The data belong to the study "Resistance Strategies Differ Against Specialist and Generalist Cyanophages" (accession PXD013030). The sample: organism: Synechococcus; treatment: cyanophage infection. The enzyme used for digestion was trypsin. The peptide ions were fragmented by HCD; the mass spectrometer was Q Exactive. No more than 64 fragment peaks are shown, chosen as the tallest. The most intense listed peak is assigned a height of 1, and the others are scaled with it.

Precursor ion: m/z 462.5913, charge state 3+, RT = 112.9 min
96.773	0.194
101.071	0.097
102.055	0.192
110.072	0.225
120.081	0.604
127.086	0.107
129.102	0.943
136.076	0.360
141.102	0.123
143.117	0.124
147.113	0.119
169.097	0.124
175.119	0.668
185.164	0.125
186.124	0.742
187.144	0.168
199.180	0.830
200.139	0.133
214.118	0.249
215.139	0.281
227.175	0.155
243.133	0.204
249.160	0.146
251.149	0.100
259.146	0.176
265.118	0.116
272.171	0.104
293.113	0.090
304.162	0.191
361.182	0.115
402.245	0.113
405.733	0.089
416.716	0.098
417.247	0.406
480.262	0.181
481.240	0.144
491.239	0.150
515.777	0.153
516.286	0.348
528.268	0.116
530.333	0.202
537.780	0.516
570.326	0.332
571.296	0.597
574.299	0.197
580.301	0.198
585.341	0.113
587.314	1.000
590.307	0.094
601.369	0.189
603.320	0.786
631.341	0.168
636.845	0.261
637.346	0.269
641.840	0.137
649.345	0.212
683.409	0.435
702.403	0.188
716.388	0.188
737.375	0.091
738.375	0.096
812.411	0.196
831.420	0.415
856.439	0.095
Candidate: LLEAKDDALIER
Probability correct: 99%
Modifications: none
Elemental formula: C60H104N16O21
Explained intensity: 31%
Backbone bonds with an ion: 11 of 11
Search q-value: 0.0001
Measured neutral mass: 1384.752 Da
Peak identities: 102.055 (Imm-E), 175.119 (y1), 199.180 (a2), 227.175 (b2), 304.162 (y2), 417.247 (y3), 480.262 (y8^2), 515.777 (y9^2), 530.333 (y4), 571.296 (y10-H2O^2), 580.301 (y10^2), 601.369 (y5), 636.845 (y11^2), 637.346 (y11^2 M+1), 716.388 (y6), 831.420 (y7), 856.439 (b8)